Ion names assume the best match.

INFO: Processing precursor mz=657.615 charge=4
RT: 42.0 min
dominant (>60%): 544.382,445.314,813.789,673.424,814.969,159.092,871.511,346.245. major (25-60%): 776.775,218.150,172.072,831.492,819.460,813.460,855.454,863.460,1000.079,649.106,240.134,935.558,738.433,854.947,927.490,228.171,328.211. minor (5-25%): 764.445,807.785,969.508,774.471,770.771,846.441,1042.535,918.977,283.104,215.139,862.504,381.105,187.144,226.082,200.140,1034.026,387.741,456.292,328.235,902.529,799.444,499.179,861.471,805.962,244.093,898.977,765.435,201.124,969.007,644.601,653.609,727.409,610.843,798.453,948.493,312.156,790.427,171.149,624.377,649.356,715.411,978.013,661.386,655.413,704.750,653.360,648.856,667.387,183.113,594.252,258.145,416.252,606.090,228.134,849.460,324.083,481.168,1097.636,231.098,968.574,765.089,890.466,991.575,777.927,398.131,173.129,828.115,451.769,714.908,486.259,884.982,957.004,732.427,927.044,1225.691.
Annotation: y5+ at 544.382, y4+ at 445.314, y6+ at 673.424, y15++ at 814.969, y16++ at 871.511, y3+ at 346.245, y21+++ at 776.775, y2+ at 218.150, b2+ at 172.072, y8+ at 831.492, y22+++ at 819.460, b15-NH3++ 13C at 855.454, b15++ at 863.460, y18++ at 1000.079, internal-EK-H2O at 240.134, y17++ at 935.558, y20+++ at 738.433, b15-NH3++ at 854.947, b17++ at 927.490, internal-VK at 228.171, y6-H2O++ at 328.211, y14++ at 764.445, b18-NH3++ at 969.508, y7+ at 774.471, b19++ at 1042.535, b17-NH3++ at 918.977, b3-NH3+ at 283.104, internal-TI at 215.139, y16-H2O++ at 862.504, internal-TI-CO at 187.144, y2-H2O+ at 200.140, b19-NH3++ at 1034.026, y7++ at 387.741, y3-H2O+ at 328.235, y9+ at 902.529, b5-NH3+ at 499.179, y15-H2O++ at 805.962, internal-QD at 244.093, b16++ at 898.977, y2-NH3+ at 201.124, b18-H2O++ at 969.007, parent-NH3++++ 13C at 653.609, b14-NH3++ at 790.427, y13++ 13C at 715.411, b18++ at 978.013, y6-H2O+ at 655.413, y19+++ at 704.750, parent-NH3++++ at 653.360, internal-EK at 258.145, y8++ at 416.252, internal-TE at 231.098, b16-NH3++ at 890.466, y18-NH3++ at 991.575, b4-NH3+ at 398.131, y9++ at 451.769, y13++ at 714.908, y17-NH3++ at 927.044
Putative IDs:
1. GNQDTIEKLTVRIQEAGTEVVKAK, 99%
PTMs: none | Chemical formula: C112H195N33O39 | Calculated mass: 2626.4290 Da | Explained intensity: 68% | Source protein: Malate dehydrogenase, mitochondrial (Mdh2, Q9VEB1) | Precursor neutral mass: 2626.431 Da | Stretches of unproven order: G1-N2, R12-E15, A23-K24

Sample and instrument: Material from Drosophila melanogaster was analysed. Experimental condition: material: ovary; genotype: transgenic Zucchini-TurboID; treatment: bait: Zucchini-TurboID; extract: streptavidin-enriched biotinylated peptides. Proteolysis: trypsin. MS/MS on Orbitrap Eclipse, fragmentation by HCD.